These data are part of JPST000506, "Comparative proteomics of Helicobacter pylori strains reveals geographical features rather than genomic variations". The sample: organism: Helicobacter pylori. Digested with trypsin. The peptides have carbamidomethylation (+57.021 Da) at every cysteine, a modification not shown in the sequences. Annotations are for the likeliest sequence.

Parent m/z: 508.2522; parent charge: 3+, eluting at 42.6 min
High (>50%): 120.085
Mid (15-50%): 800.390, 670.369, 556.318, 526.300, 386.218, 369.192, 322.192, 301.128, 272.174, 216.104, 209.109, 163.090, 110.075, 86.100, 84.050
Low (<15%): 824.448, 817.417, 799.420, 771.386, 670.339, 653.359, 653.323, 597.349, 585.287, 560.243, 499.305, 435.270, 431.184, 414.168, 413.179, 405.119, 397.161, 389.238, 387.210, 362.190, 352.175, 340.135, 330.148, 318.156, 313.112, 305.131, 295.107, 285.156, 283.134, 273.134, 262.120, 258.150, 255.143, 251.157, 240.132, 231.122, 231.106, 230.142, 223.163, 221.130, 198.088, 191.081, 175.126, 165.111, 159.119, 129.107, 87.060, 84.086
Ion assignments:
mz,ion
120.09,F immonium
175.13,y1
198.09,b2-H2O
216.10,b2
255.14,y2-NH3
272.17,y2
285.16,NGI internal
313.11,b3-NH3
330.15,b3
369.19,y3-NH3
386.22,y3
413.18,b4-H2O
414.17,b4-NH3
431.18,b4
499.31,y4
556.32,y5
560.24,b5-H2O
653.32,y6-NH3
670.37,y6
800.39,y7-NH3
817.42,y7
Call: TNNTFQFNGINPR (prob. 99%)
Molecular formula: C66H99N21O21
Monoisotopic mass: 1521.7324 Da
Intensity explained: 44%
Backbone bonds with an ion: 10 of 12
Precursor neutral mass: 1521.735 Da
Stretches of unproven order: T1-N2, F5-Q6